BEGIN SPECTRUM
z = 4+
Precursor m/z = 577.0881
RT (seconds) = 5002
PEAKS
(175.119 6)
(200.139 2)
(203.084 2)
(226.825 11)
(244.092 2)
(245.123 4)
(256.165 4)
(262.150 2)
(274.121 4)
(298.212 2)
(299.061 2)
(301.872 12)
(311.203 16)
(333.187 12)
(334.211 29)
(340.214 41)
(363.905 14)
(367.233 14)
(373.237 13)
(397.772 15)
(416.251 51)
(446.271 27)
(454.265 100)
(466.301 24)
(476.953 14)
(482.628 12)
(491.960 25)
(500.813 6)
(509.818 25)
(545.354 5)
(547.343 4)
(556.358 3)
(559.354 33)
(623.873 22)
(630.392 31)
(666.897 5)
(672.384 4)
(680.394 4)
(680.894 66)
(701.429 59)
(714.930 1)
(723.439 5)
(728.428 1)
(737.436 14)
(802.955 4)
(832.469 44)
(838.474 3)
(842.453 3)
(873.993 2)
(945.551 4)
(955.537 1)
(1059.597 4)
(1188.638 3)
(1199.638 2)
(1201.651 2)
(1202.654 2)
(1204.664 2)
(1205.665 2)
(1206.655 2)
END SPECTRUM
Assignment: [+304.2071]-GK[+304.2071]HSVENIMAAILASR
Chance of being right: 50%
Lower-ranked matches: [+304.2071]-GK[+304.2071]HSVENLMAAILASR (prob. 50%)
I/L variants: identical fragment masses.
Precursor neutral mass: 2304.323 Da
Identified fragments (top candidate):
y1: 175.119
internal MA: 203.084
internal EN: 244.092
y2-NH3: 245.123
internal AAI: 256.165
y2: 262.150
internal MAA: 274.121
internal AIL: 298.212
b3(3+): 311.203
y3: 333.187
b4(3+): 340.214
b5(3+): 373.237
b2(2+): 397.772
b6(3+): 416.251
y4: 446.271
b7(3+): 454.265
b3(2+): 466.301
b8(3+): 491.960
b4-H2O(2+): 500.813
b4(2+): 509.818
y5: 559.354
b6(2+): 623.873
y6: 630.392
b7-NH3(2+): 672.384
b7(2+): 680.894
y7: 701.429
b8-H2O(2+): 728.428
b8(2+): 737.436
b9(2+): 802.955
y8: 832.469
b10(2+): 838.474
b11(2+): 873.993
y9: 945.551
y10: 1059.597
y11: 1188.638

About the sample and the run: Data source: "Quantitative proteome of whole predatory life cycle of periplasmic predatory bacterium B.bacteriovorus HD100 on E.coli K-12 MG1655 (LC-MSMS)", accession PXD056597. Derived from Bdellovibrio bacteriovorus HD100. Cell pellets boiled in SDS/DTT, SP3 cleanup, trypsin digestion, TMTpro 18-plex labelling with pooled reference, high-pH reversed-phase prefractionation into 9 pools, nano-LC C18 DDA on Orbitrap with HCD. The digesting enzyme was trypsin. Source instrument: Orbitrap Fusion Lumos.